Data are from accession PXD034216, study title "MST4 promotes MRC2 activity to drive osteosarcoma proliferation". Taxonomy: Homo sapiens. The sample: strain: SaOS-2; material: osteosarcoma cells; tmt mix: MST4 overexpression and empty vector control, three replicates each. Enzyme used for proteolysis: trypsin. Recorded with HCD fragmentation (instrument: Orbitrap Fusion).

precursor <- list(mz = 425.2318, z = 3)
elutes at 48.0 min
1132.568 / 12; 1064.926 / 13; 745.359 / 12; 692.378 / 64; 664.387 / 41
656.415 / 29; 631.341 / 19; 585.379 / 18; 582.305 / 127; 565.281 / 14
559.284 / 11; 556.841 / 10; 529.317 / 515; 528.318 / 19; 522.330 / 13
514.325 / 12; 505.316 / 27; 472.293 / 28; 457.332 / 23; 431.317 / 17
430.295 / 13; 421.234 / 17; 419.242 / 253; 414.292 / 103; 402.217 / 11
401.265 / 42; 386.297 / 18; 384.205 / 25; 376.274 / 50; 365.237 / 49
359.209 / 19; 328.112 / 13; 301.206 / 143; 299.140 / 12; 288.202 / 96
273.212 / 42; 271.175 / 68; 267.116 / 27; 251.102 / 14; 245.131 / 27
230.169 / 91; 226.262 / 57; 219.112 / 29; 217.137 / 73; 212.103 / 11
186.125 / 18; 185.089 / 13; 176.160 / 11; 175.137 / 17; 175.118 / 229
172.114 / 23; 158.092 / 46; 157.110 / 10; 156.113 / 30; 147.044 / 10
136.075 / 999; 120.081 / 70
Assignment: (+229.16)-ALDYYMLR (0.99)
PTMs: a TMT 6/10/11-plex tag on the N-terminus
Calculated monoisotopic mass: 1272.6739 Da
Intensity explained: 78%
Bonds covered: 7 of 7
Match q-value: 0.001
From protein: Talin-1 (TLN1, Q9Y490)
Protein positions: 67-74
Observed mass: 1272.674 Da
Order taken from the database: none
Peak assignments: y1 175.118 | y2 288.202 | y3 419.242 | y4 582.305 | b1 301.206 | b2 414.292 | b3 529.317 | b4 692.378 | y1-NH3 158.092 | y2-NH3 271.175 | y3-NH3 402.217 | y4-NH3 565.281 | a1 273.212 | a2 386.297 | a4 664.387 | int. ML-CO 217.137 | int. ML 245.131 | Y immonium 136.075 | intact tag 230.169